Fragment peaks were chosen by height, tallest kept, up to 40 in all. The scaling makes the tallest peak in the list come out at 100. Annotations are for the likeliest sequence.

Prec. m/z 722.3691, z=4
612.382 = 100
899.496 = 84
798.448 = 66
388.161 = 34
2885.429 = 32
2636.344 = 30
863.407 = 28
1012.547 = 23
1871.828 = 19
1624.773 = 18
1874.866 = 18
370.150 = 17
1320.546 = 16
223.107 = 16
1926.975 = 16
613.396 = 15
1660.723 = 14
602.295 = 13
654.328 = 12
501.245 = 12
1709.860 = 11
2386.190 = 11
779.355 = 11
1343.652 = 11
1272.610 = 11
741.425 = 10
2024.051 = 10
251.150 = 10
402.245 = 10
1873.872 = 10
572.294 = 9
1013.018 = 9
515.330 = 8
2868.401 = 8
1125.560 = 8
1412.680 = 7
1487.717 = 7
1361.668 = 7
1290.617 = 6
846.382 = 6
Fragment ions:
| m/z | ion |
|---|---|
| 612.382 | y(5) |
| 899.496 | y(8) |
| 798.448 | y(7) |
| 388.161 | b(3) |
| 2636.344 | y(23) |
| 863.407 | b(7) |
| 1874.866 | b(16) |
| 370.150 | b(3)-H2O |
| 223.107 | a(2) |
| 1926.975 | y(17) |
| 602.295 | b(5) |
| 654.328 | int. PPKEAM |
| 501.245 | b(4) |
| 2386.190 | y(21) |
| 741.425 | y(6) |
| 2024.051 | y(18) |
| 251.150 | int. HL |
| 402.245 | y(3) |
| 515.330 | y(4) |
| 846.382 | b(7)-NH3 |
Possible identities:
* SYHLTFNPPKEAMKDDITGEPLVQR: 99%
Share of listed intensity explained: 67%
Species: Sordaria macrospora
Observed mass: 2885.447 Da
Order taken from the database: S1-Y2, F6-N7, P9-D16, V23-R25

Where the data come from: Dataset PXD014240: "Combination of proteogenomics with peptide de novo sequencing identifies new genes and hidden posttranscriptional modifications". The biological source of the sample is Sordaria macrospora. Recorded for this sample: strain: R19027 (wild type); genotype: wild type; genome: PRJNA391581; material: mycelium; time: 7 days; medium: BMM liquid medium; method: trypsin digestion, pH 8. Proteins were proteolysed with trypsin.